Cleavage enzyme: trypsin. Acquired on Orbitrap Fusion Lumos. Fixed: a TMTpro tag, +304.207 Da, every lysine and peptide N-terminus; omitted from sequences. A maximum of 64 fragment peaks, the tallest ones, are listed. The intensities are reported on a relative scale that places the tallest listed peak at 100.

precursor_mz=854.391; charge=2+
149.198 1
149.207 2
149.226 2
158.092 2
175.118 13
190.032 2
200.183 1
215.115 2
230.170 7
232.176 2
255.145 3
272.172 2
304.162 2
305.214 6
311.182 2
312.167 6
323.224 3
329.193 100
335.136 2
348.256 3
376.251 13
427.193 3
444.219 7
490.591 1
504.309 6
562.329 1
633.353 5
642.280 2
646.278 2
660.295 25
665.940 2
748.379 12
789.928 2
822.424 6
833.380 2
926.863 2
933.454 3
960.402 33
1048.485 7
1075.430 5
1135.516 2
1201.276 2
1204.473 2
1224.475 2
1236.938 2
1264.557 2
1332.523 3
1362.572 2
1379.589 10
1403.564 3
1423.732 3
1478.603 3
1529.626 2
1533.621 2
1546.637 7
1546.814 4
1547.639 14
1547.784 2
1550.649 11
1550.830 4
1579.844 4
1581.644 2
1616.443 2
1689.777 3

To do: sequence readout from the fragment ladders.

Precursor m/z 854.391, charge 2+, neutral mass 1706.767 Da.

y ions, from the C-terminus, starting at water plus a proton (19.018):
y1 175.118: +156.100 = R
y2 272.172: +97.054 = P
y3 329.193: +57.021 = G
y4 444.219: +115.026 = D
y6 660.295: +216.076 = a gap that fits C + L/I, or D + T, or E + S (order open)
y(n) 960.402: +300.107 = a gap that fits H + Y, or N + W (order open)
y(n) 1075.430: +115.028 = D
y(n) 1204.473: +129.043 = E
y(n) 1332.523: +128.050 = Q
From the final y ion to the full peptide (MH+): 375.25 = A with the terminal +304.21

The b ladder begins at 1.007 (a proton) and is read from the N-terminus:
b1 376.251: +375.244 = A with the terminal +304.21
b2 504.309: +128.058 = Q
b3 633.353: +129.044 = E
b4 748.379: +115.026 = D
b6 933.454: +185.075 = a gap that fits A + N, or G + Q (order open)
b7 1048.485: +115.031 = D
b8 1135.516: +87.031 = S
b9 1264.557: +129.041 = E
b10 1379.589: +115.032 = D
Mass difference, last b ion to MH+ minus H2O: 310.18 = a gap (residues unknown)

Together the steps give AQED(185.075 Da)DSEDGPR, with each open stretch written as its mass.

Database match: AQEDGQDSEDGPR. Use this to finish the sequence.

GQ accounts for the 185.075 gap (calc. 185.080).
Whole peptide: calculated 1706.767 Da, measured 1706.767.

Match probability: 0.99
Annotated peaks:
m/z 175.118: y1
m/z 272.172: y2
m/z 329.193: y3
m/z 444.219: y4
m/z 660.295: y6
m/z 960.402: y9
m/z 1075.430: y10
m/z 1204.473: y11
m/z 1332.523: y12
m/z 376.251: b1
m/z 504.309: b2
m/z 633.353: b3
m/z 748.379: b4
m/z 933.454: b6
m/z 1048.485: b7
m/z 1135.516: b8
m/z 1264.557: b9
m/z 1379.589: b10
m/z 158.092: y1-NH3
m/z 255.145: y2-NH3
m/z 311.182: y3-H2O
m/z 312.167: y3-NH3
m/z 427.193: y4-NH3
m/z 642.280: y6-H2O
m/z 1362.572: b10-NH3
m/z 348.256: a1
m/z 305.214: whole tag